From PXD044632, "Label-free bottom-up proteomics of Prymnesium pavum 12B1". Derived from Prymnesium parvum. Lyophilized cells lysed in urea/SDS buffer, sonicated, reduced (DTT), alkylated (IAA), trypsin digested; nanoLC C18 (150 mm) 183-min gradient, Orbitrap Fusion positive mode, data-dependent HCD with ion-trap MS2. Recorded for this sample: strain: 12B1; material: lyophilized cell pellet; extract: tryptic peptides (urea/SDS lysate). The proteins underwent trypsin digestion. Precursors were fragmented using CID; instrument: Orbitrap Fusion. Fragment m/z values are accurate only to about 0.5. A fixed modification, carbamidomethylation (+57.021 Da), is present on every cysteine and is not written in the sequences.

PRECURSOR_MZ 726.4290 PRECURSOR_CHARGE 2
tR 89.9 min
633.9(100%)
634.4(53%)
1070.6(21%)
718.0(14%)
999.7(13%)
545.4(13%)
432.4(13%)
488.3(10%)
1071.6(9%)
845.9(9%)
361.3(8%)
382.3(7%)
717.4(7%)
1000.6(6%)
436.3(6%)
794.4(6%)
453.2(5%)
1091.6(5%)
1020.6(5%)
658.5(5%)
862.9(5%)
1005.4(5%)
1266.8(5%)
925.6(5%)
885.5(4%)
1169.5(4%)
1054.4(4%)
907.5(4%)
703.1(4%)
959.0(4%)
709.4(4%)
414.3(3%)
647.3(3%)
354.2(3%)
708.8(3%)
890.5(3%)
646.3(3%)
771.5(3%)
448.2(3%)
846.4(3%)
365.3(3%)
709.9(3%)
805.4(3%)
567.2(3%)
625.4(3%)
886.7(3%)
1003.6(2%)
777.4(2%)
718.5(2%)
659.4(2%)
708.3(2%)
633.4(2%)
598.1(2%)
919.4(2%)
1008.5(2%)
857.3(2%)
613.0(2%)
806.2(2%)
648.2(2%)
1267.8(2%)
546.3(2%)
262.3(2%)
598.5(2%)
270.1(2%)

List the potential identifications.
ANPVANNLIIATIK
Chance of being right: 0.99
Alternatives: n/a

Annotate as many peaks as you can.
a4 at 354.2, y3 at 361.3, b4-NH3 at 365.3, b4 at 382.3, y4-H2O at 414.3, y4 at 432.4, b5-NH3 at 436.3, b5 at 453.2, y5 at 545.4, y5 13C at 546.3, b6 at 567.2, y12^2 at 633.9, y6 at 658.5, y6 13C at 659.4, b8-NH3 at 777.4, b8 at 794.4, b9-NH3 at 890.5, b9 at 907.5, y9 at 999.7, y9 13C at 1000.6, b10-NH3 at 1003.6, b10 at 1020.6, y10 at 1070.6, y10 13C at 1071.6, b11 at 1091.6, y12 at 1266.8, y12 13C at 1267.8

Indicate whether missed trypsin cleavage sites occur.
The peptide contains none.